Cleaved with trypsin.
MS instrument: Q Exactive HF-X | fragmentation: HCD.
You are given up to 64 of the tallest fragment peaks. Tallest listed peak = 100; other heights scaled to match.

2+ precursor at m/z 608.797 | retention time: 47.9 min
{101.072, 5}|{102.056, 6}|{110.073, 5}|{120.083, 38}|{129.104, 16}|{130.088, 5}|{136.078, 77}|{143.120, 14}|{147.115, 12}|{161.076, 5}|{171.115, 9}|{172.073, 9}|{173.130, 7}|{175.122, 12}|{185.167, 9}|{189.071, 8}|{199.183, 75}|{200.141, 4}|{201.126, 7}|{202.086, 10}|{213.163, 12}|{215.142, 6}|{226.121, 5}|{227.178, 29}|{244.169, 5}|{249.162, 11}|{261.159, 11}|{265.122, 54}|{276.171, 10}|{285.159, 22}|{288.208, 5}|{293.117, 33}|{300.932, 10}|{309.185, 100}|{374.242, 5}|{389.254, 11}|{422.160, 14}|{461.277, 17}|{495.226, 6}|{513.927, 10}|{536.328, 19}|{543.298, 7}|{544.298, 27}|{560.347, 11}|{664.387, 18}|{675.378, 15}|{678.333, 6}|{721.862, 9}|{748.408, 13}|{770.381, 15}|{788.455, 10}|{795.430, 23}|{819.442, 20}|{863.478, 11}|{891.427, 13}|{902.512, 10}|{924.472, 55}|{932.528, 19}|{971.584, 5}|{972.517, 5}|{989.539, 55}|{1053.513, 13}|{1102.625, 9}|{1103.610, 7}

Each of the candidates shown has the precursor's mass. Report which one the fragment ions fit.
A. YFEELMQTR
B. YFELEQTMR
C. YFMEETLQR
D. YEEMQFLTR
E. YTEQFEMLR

D, YEEMQFLTR.

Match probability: 99%
Ion assignments: 101.072: Imm-Q, 102.056: Imm-E, 120.083: Imm-F, 136.078: Imm-Y, 175.122: y1, 265.122: a2, 276.171: y2, 293.117: b2, 389.254: y3, 422.160: b3, 536.328: y4, 664.387: y5, 795.430: y6, 924.472: y7, 1053.513: y8
Another precursor seems to contribute: ILSNLDVSLNK (2+), giving 147.115: y1, 227.178: b2, 261.159: y2, 374.242: y3, 461.277: y4, 560.347: y5, 675.378: y6, 902.512: y8, 989.539: y9, 1102.625: y10